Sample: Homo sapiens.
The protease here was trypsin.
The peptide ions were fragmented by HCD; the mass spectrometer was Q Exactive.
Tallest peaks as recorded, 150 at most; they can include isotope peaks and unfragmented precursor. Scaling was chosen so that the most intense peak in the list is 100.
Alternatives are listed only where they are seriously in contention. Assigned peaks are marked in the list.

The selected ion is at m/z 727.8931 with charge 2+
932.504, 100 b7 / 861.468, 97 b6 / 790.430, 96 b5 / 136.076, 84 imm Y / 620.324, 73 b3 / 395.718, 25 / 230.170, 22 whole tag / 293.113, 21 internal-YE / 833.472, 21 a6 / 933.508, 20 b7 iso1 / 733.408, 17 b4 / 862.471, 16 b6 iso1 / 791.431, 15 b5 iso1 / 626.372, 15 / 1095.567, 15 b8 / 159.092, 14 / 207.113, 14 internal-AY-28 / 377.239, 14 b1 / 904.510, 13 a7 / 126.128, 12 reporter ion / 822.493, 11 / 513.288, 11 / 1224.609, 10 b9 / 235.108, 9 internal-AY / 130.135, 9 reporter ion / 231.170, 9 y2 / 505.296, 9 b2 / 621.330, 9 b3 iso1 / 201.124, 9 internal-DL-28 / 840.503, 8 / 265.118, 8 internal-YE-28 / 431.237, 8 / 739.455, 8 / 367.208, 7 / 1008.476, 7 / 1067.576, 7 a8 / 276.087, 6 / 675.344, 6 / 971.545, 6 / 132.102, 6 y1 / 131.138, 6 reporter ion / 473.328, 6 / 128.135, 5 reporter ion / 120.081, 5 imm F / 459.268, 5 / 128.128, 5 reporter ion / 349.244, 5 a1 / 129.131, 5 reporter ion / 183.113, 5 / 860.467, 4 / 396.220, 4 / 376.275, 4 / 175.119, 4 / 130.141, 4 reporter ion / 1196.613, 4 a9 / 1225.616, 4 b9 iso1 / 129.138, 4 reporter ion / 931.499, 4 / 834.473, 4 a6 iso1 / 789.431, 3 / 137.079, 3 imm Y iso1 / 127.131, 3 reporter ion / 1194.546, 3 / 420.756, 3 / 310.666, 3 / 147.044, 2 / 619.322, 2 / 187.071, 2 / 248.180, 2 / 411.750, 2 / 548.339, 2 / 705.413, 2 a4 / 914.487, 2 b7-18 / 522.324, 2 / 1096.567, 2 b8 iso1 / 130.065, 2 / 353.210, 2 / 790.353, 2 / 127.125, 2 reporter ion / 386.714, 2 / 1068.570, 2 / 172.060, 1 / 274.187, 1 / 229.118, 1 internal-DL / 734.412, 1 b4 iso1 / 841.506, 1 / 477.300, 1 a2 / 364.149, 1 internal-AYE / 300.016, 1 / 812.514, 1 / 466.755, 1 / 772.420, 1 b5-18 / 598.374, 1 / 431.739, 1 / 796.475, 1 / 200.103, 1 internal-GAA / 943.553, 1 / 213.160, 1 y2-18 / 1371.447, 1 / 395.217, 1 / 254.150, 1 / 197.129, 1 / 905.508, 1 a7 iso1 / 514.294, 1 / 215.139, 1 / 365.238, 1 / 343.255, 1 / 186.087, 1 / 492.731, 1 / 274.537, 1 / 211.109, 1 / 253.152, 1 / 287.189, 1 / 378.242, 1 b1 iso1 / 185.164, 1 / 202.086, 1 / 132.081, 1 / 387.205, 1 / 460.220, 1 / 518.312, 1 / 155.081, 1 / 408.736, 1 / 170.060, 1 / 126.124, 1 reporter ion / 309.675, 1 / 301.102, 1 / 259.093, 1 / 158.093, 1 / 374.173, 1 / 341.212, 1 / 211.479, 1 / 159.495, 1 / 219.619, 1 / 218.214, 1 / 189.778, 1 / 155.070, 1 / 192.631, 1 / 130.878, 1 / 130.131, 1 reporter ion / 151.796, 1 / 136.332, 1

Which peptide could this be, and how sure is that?
[+229.1629]-FQDLGAAYEVL
Certainty: 0.99

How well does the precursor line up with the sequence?
Referenced to the computed m/z of 727.8901, the error is +4.2 ppm.

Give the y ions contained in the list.
y1 and y2.